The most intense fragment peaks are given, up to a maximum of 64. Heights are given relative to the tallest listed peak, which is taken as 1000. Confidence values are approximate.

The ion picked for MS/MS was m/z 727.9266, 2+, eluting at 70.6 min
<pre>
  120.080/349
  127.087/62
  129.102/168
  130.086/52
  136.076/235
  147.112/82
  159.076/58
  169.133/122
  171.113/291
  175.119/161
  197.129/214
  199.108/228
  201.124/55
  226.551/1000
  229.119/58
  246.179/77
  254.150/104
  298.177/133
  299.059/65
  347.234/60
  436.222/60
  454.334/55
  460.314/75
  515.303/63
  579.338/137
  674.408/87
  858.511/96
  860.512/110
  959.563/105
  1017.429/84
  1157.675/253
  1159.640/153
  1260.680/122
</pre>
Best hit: VPTPTVSVVDLTVK
Assignment confidence: 99%
Modifications: none | Precursor error: -0.4 ppm | Intensity explained: 34% | Backbone bonds with an ion: 9 of 13 | Observed mass: 1453.839 Da
Labelled peaks: 129.10 -> y1-18 | 130.09 -> y1-17 | 147.11 -> y1 | 169.13 -> a2 | 197.13 -> b2 | 246.18 -> y2 | 298.18 -> b3 | 347.23 -> y3 | 460.31 -> y4 | 579.34 -> y11^2 | 674.41 -> y6 | 860.51 -> y8 | 959.56 -> y9 | 1157.68 -> y11

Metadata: The sample: material: tomb wall material. Digestion was done with trypsin. The instrument in this experiment was Orbitrap Exploris 480; ions were fragmented by HCD.